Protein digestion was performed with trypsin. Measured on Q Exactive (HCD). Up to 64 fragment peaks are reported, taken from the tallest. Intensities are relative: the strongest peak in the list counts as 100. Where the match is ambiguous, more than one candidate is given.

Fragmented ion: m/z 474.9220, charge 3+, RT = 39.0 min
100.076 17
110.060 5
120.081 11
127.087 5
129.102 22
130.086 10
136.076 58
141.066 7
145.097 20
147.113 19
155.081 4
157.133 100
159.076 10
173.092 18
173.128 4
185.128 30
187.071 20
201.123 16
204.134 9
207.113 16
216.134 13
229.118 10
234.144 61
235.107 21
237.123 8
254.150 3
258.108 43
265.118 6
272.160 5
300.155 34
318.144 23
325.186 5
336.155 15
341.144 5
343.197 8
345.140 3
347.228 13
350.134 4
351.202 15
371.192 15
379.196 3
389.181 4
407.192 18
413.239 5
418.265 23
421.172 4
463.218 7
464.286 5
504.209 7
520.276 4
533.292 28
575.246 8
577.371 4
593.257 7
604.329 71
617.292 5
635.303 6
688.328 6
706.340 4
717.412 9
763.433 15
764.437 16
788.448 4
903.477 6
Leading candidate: ATYAIDAISDALAK
How sure: firm
Modifications: none | Error: +2.8 ppm | Intensity explained: 42% | Bond coverage: 8 of 13 | From protein: Flagellin (flaA, O31059) | Protein positions: 382-395 | Observed mass: 1421.744 Da | Termini: one end was not made by the enzyme
Peak assignments: {"y1 +K": 147.113, "y6": 604.329, "y7 +I": 717.412, "y8 +A": 788.448, "y9 +D": 903.477, "b2 +AT": 173.092, "b3 +Y": 336.155, "b4 +A": 407.192, "b5 +I": 520.276, "b6 +D": 635.303, "b7 +A": 706.340, "y1-18": 129.102, "y1-17": 130.086, "y2-17": 201.123, "b2-18": 155.081, "b3-18": 318.144, "b4-18": 389.181, "b6-18": 617.292, "b7-18": 688.328, "a2": 145.097, "a4": 379.196, "int AIS-18": 254.150, "int AIS": 272.160, "int AID": 300.155, "int AIDA": 371.192, "int IDAI": 413.239, "int YAID": 463.218, "Imm-Y": 136.076}